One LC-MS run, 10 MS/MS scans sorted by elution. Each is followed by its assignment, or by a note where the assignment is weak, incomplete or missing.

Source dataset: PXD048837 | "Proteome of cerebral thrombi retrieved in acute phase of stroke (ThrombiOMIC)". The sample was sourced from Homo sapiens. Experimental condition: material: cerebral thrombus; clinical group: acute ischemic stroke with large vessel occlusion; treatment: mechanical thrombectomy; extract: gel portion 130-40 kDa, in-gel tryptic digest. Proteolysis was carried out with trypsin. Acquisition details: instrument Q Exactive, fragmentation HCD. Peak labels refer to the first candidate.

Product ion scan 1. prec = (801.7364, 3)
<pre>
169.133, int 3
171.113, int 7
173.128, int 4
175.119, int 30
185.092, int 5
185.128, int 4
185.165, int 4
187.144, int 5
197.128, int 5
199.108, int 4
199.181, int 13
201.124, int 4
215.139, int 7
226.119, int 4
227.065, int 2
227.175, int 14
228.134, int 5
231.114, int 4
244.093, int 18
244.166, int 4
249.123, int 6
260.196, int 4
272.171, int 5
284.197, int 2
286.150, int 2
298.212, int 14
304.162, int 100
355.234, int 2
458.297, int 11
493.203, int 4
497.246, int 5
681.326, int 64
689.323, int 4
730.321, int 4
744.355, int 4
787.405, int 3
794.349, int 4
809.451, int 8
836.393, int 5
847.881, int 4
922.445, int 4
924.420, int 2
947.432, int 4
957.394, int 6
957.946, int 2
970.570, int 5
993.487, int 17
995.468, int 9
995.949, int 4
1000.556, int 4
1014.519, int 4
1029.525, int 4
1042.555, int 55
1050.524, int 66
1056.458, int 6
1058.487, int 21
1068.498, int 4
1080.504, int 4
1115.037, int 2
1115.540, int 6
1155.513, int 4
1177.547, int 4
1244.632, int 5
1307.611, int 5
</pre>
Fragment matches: no ion series assigned
Ranking: unidentified

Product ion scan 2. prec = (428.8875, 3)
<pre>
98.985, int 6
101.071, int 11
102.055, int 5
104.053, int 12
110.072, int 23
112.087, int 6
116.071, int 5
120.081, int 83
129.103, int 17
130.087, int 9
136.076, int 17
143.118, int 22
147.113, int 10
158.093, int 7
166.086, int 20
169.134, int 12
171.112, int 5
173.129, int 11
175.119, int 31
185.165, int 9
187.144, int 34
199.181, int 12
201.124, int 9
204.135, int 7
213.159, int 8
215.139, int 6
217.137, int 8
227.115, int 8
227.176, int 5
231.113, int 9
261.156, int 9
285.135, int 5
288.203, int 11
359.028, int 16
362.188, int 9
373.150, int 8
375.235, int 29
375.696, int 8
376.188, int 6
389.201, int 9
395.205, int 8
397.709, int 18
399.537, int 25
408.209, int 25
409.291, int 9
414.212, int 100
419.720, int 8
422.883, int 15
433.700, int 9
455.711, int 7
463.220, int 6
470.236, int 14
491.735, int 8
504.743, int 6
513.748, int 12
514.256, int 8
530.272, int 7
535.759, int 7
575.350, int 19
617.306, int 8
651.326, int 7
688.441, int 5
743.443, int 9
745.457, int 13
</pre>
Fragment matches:
ion	m/z
y1	175.12
y2	288.20
y3	375.24
y9²⁺	535.76
y10³⁺	395.21
b2	215.14
y1-NH3	158.09
a2	187.14
p-H2O³⁺	422.88
Imm-Q	101.07
Imm-R-NH3	112.09
Ranking:
#1 TIVTTLQDSIR + a calcium ion in place of two protons (+37.947 Da) (site open), 0.40

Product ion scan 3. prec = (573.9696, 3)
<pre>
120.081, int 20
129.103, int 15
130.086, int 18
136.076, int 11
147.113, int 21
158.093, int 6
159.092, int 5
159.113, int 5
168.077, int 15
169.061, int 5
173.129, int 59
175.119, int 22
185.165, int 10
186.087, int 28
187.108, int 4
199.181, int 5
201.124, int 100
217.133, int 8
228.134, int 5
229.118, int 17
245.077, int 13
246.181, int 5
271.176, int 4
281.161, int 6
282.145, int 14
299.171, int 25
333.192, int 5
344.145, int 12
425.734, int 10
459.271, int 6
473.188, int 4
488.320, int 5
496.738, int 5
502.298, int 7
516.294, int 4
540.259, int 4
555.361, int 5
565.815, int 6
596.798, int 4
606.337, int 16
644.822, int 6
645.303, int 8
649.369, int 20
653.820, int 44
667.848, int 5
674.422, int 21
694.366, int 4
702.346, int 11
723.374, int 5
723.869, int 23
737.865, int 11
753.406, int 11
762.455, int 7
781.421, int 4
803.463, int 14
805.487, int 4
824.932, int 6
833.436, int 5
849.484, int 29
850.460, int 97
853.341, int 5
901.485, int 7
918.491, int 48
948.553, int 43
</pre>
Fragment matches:
ion	m/z
y1	147.11
y2	246.18
y3²⁺	159.11
y12²⁺	667.85
y14²⁺	781.42
y15²⁺	824.93
y1-H2O	129.10
y1-NH3	130.09
y13-NH3²⁺	723.37
Ranking:
#1 ASVQLLVQDSLNPAVK, carrying a calcium ion in place of two protons (+37.947 Da) at an undetermined site, 0.40

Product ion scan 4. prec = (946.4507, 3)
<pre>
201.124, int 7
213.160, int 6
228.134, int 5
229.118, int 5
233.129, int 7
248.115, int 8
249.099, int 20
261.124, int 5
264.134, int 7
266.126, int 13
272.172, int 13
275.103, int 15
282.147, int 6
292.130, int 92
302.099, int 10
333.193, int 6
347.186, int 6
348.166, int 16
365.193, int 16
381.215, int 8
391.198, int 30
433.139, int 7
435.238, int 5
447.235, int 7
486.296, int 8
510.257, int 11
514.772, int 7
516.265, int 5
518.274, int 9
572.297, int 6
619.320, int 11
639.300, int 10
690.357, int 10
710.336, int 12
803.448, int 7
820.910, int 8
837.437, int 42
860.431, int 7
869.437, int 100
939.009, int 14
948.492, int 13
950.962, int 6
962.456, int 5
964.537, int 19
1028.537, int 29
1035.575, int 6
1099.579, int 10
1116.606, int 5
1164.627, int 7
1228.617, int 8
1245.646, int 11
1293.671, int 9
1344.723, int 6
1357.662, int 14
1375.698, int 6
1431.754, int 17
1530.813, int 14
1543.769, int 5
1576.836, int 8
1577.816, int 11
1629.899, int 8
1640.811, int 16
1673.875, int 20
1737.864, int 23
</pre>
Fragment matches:
ion	m/z
y2	272.17
y3	435.24
y4	572.30
y8	1028.54
y8²⁺	514.77
y9	1099.58
y10	1228.62
y11	1357.66
y13	1543.77
y14	1640.81
y14²⁺	820.91
y15	1737.86
y15²⁺	869.44
y16²⁺	950.96
b2	292.13
b3	391.20
y8-CH4SO	964.54
y9-CH4SO	1035.58
y15-CH4SO	1673.88
y15-CH4SO²⁺	837.44
y15-H2O²⁺	860.43
b2-NH3	275.10
a2	264.13
int LD-CO	201.12
int VL	213.16
int QV	228.13
int LD	229.12
int YP-CO	233.13
int YP	261.12
int PPS	282.15
int DGE	302.10
int PPSV	381.22
int DGEM	433.14
int PPSVE	510.26
int PPSVEE	639.30
Ranking:
#1 YQVLDGEMYPPSVEEAPVLM[Oxidation]HYPR at M+1, 0.98
Elemental formula: C128H190N30O39S2; Bond coverage: 13 of 23; Protein match: Prostaglandin G/H synthase 1 (PTGS1, P23219); Protein's organism: Homo sapiens

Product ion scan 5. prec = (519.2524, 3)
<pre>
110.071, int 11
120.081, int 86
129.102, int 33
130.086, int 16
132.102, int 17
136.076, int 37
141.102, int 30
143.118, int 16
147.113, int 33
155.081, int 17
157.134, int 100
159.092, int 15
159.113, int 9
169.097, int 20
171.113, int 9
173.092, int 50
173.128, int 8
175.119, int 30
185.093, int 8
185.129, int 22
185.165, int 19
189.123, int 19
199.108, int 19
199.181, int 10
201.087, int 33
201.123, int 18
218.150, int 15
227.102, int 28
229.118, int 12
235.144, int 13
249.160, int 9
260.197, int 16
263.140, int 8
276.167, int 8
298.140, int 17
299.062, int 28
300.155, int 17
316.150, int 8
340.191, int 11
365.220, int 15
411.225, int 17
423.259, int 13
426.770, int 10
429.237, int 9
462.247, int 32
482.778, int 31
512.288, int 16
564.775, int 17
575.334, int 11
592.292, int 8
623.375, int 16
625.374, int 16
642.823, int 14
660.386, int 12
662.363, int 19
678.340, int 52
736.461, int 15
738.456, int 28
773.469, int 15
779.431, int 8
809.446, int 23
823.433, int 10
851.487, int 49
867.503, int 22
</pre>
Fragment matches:
ion	m/z
y1	175.12
y2	276.17
y3	462.25
y4	575.33
y5	662.36
y9²⁺	564.78
y11²⁺	642.82
y12²⁺	678.34
b2	201.09
a2	173.09
Imm-F	120.08
Imm-W	159.09
Ranking:
#1 AEAGVPAEFSIWTR and a sodium ion in place of a proton (+21.982 Da), position not fixed by the fragments, 0.90
Protein match: Filamin-A (FLNA, P21333); Protein's organism: Homo sapiens

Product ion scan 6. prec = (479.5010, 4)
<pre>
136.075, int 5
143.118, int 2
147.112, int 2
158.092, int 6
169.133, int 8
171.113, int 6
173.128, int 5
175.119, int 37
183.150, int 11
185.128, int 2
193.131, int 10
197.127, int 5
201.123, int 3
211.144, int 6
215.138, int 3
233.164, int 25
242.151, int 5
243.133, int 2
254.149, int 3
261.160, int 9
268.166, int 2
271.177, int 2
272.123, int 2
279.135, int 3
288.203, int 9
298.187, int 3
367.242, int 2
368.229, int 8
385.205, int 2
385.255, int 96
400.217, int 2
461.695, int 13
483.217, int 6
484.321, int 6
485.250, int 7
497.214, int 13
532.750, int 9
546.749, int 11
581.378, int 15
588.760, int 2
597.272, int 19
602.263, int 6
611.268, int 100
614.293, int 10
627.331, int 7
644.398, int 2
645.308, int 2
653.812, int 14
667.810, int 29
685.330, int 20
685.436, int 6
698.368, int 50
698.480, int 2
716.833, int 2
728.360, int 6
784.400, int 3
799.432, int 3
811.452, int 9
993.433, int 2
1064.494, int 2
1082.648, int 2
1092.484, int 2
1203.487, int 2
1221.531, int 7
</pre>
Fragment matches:
ion	m/z
y1	175.12
y2	288.20
y3	385.26
y3²⁺	193.13
y4	484.32
y5	581.38
b2	242.15
b10	1092.48
b11	1221.53
y1-NH3	158.09
y2-NH3	271.18
y3-NH3	368.23
a10	1064.49
int AAE	272.12
int AAEL	385.21
Ranking:
#1 LQEAAELEAVELPVPIR and a calcium ion in place of two protons (+37.947 Da), position not fixed by the fragments, 0.90
Protein match: Band 3 anion transport protein (SLC4A1, P02730); Protein's organism: Homo sapiens

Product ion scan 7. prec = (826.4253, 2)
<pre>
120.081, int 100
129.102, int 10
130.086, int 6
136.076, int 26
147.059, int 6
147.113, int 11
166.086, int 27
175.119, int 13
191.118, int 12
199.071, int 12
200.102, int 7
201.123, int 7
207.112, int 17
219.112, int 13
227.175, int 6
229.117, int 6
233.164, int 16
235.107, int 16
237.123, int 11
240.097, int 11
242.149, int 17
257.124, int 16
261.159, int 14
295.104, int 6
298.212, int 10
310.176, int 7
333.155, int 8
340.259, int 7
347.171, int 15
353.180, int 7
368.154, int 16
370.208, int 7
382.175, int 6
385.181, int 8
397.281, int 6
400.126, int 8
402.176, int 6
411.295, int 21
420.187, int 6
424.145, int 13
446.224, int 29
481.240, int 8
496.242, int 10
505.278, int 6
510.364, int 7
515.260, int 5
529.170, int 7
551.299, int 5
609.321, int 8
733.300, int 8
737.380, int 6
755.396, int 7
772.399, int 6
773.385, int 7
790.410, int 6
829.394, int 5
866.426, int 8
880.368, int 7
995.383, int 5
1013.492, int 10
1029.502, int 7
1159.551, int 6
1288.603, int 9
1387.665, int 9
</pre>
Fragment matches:
ion	m/z
y1	166.09
y2	237.12
b2	219.11
b3	333.16
b4	420.19
b8	790.41
y3-H2O	347.17
b4-H2O	402.18
b5-H2O	515.26
b8-H2O	772.40
b8-NH3	773.39
b10-NH3	1029.50
a2	191.12
int QQL	370.21
int QQQ	385.18
Imm-F	120.08
Ranking:
#1 FANSLTGVQQQLQAF, 0.90
Elemental formula: C74H114N20O23; Bond coverage: 6 of 14; Protein match: Spectrin beta chain, erythrocytic (SPTB, P11277); Protein's organism: Homo sapiens; Specificity: one end was not made by the enzyme

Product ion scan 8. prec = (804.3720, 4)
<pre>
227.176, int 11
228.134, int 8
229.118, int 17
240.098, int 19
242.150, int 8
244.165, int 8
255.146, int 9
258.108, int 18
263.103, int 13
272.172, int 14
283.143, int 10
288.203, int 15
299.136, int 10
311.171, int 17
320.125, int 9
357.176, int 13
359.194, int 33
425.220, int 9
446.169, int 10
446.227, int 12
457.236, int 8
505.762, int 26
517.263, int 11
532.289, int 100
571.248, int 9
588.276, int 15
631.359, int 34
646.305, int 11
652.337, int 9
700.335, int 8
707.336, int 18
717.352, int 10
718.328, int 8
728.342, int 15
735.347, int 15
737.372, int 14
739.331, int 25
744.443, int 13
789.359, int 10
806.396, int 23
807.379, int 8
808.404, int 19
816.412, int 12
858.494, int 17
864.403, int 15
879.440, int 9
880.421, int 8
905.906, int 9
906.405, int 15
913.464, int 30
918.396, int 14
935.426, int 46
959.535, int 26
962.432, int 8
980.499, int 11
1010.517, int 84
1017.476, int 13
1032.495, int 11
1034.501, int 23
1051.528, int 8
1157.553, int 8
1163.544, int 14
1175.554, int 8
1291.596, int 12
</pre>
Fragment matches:
ion	m/z
y3	359.19
y4	446.23
y5	517.26
y6	646.31
y8	816.41
y9	913.46
y9²⁺	457.24
y10	1010.52
y10²⁺	505.76
y17²⁺	905.91
y18²⁺	962.43
b3	311.17
b4	425.22
b5	588.28
b6	735.35
b7	806.40
b8	935.43
b9	1034.50
b10	1163.54
b11	1291.60
b5-NH3	571.25
b6-NH3	718.33
b7-NH3	789.36
b8-NH3	918.40
b9-NH3	1017.48
int EV	229.12
int EQ-H2O	240.10
int QI	242.15
int EQ	258.11
int PSN	299.14
int VEQ	357.18
y17²⁺ iso1	906.41
Ranking:
#1 NPVNYFAEVEQIAFDPSNMPPGIEASPDK with a potassium ion in place of a proton (+37.956 Da) (unlocalised), 0.90
Protein match: Catalase (CAT, P04040); Protein's organism: Homo sapiens

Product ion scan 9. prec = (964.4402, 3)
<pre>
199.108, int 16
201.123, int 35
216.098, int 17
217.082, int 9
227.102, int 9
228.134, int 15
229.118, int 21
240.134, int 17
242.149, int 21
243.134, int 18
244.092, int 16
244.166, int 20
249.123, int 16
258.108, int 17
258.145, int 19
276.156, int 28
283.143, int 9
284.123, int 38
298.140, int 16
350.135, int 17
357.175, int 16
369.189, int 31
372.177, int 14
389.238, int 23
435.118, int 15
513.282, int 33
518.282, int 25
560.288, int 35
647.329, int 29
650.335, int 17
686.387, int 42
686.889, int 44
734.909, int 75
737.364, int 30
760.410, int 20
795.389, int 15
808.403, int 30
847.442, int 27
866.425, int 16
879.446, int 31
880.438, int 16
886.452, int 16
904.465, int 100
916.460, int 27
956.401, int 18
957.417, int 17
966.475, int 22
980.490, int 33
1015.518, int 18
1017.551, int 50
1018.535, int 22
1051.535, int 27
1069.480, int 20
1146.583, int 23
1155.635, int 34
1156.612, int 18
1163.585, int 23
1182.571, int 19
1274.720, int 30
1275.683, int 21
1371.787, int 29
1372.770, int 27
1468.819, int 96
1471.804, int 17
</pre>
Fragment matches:
ion	m/z
y2	276.16
y3	389.24
y4	518.28
y5	647.33
y6	760.41
y7	847.44
y8	904.47
y9	1017.55
y10	1146.58
b3	350.14
b8	956.40
b9	1069.48
b10	1182.57
y2-H2O	258.15
y8-H2O	886.45
int LDQ	357.18
int EEL	372.18
int N[Deamidated]GM[Oxidation]D	435.12
Ranking:
#1 YGESYLDQILN[Deamidated]GM[Oxidation]DEELGSLEELEK, 0.90
Elemental formula: C124H191N27O50S; Bond coverage: 13 of 24; Protein match: Ankyrin-1 (ANK1, P16157); Protein's organism: Homo sapiens

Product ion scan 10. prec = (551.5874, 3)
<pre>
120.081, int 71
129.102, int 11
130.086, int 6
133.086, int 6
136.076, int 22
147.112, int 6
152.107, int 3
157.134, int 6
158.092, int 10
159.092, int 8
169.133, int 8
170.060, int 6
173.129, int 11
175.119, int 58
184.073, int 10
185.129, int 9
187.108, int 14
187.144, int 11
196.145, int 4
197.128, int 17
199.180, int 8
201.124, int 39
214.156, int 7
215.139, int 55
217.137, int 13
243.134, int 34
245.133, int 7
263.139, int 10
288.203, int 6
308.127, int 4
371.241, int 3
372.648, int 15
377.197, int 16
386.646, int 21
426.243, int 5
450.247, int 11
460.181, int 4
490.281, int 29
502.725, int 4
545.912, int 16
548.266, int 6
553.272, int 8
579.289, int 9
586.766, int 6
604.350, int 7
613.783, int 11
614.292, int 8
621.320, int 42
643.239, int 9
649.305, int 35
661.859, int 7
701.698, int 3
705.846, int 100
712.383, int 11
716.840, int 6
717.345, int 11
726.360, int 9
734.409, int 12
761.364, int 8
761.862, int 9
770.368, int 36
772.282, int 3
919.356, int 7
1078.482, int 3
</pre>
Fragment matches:
ion	m/z
y1	175.12
y3	377.20
y4	490.28
y5	621.32
y6	734.41
b6	772.28
b7	919.36
y1-NH3	158.09
a2	214.16
p-NH3³⁺	545.91
Imm-F	120.08
Ranking:
#1 QLSFEEFIMLMAR with a calcium ion in place of two protons (+37.947 Da) (unlocalised), 0.90
Protein match: Protein S100-A9 (S100A9, P06702); Protein's organism: Homo sapiens